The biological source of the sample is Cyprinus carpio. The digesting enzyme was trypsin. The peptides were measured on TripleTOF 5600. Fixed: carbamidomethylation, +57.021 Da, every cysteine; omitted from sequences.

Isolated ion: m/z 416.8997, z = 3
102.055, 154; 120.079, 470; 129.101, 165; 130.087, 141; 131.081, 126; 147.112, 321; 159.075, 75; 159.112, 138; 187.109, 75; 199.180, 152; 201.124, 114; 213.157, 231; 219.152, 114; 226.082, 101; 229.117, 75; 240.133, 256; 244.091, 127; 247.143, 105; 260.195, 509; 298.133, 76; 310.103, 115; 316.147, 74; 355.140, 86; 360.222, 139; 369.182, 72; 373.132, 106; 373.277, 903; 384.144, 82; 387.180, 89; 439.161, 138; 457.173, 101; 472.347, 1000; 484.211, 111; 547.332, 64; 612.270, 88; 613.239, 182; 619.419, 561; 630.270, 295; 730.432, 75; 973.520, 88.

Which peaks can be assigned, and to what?
Imm-E 102.055, Imm-F 120.079, y1-H2O 129.101, y1-NH3 130.087, a2 131.081, y1 147.112, b2 159.075, int(VE-CO) 201.124, int(VL) 213.157, int(EN-H2O) 226.082, int(VE) 229.117, b3-H2O 240.133, int(EN) 244.091, int(FV) 247.143, y2 260.195, int(SVE) 316.147, int(ENE) 373.132, y3 373.277, b4 387.180, y4 472.347, b6-NH3 613.239, y5 619.419, b6 630.270, y8-H2O 973.520

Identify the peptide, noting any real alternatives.
ASVENEFVLLK
Conf.: 0.99